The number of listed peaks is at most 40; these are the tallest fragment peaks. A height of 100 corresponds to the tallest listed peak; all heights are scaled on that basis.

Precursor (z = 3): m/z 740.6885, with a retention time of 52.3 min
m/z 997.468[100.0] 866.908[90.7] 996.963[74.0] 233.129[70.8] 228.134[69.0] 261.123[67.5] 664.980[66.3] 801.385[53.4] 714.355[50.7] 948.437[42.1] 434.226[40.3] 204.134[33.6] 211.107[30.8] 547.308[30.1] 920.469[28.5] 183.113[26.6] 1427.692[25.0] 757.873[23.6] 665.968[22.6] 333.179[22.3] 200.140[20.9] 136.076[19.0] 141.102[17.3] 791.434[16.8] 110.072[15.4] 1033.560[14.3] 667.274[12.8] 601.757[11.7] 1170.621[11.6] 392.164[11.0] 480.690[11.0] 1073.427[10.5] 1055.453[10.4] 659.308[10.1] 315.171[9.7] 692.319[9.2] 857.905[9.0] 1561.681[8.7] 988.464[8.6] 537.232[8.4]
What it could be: {"INPYMSSPC[+57.0215]HIEMILTEK[+57.0215]": 0.55, "INPYMSSPC[+57.0215]HIEMILTE[+57.0215]K": 0.20}
Ions assigned for the leading candidate: {"imm. H": 110.072, "imm. Y": 136.076, "a2": 200.140, "y1": 204.134, "b2-NH3": 211.107, "b2": 228.134, "internal PY-CO": 233.129, "internal PY": 261.123, "y2-H2O": 315.171, "y2": 333.179, "internal PYM": 392.164, "y3": 434.226, "y4": 547.308, "y16+++": 664.980, "y11++": 714.355, "y12++": 757.873, "y6": 791.434, "y13++": 801.385, "y14-H2O++": 857.905, "y14++": 866.908, "y7": 920.469, "y15++": 948.437, "y16++": 996.963, "y16++ isotope": 997.468, "y8": 1033.560, "y9": 1170.621, "y11": 1427.692}

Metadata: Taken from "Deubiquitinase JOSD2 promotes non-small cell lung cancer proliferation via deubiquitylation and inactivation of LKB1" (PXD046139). Sample origin: Homo sapiens. The sample: material: cell lysate affinity pull-down. Proteolysis was carried out with trypsin. MS/MS on Q Exactive Plus, fragmentation by HCD.